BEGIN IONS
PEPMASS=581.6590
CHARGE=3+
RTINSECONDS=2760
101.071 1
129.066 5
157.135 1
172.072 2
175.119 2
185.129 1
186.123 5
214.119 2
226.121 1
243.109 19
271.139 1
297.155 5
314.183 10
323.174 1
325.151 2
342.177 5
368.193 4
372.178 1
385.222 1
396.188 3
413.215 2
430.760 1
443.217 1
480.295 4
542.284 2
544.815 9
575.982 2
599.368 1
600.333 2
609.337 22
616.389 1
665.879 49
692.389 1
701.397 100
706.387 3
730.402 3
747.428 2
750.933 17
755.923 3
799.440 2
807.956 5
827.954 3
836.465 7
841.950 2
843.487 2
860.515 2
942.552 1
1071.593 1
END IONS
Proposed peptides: {"AGNVALEEVIMALRTR": "high"}
Modified residues: none; Theoretical neutral mass: 1741.9509 Da; Share of listed intensity explained: 93%; Cleavages seen: 12 of 15; From protein: 2-isopropylmalate synthase (leuA, B2ULC1); Protein's organism: Akkermansia muciniphila; Stretches of unproven order: A12-T15
Explained peaks: 101.071 (a2), 129.066 (b2), 157.135 (AL-CO internal), 172.072 (GN internal), 175.119 (y1), 185.129 (AL internal), 186.123 (NV-CO internal), 214.119 (NV internal), 243.109 (b3), 271.139 (GNV internal), 314.183 (a4), 325.151 (b4-NH3), 342.177 (b4), 372.178 (LEE internal), 385.222 (a5), 396.188 (b5-NH3), 413.215 (b5), 430.760 (y7++), 443.217 (ALEE internal), 480.295 (y8++), 544.815 (y9++), 575.982 (parent-NH3+++), 599.368 (y5-NH3), 600.333 (y10-H2O++), 609.337 (y10++), 616.389 (y5), 665.879 (y11++), 692.389 (y12-H2O++), 701.397 (y12++), 730.402 (y6-NH3), 747.428 (y6), 750.933 (y13++), 799.440 (y14-NH3++), 807.956 (y14++), 827.954 (y15-NH3++), 836.465 (y15++), 843.487 (y7-NH3), 860.515 (y7), 942.552 (y8-NH3), 1071.593 (y9-NH3)

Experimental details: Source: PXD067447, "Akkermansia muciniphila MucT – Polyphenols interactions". Sample species: Akkermansia muciniphila ATCC BAA-835. Sample details: strain: MucT (ATCC BAA-835); material: cells; medium: basal medium; treatment: vehicle control; time: 21 h. The proteins underwent trypsin digestion. MS/MS on Orbitrap Exploris 480, fragmentation by HCD.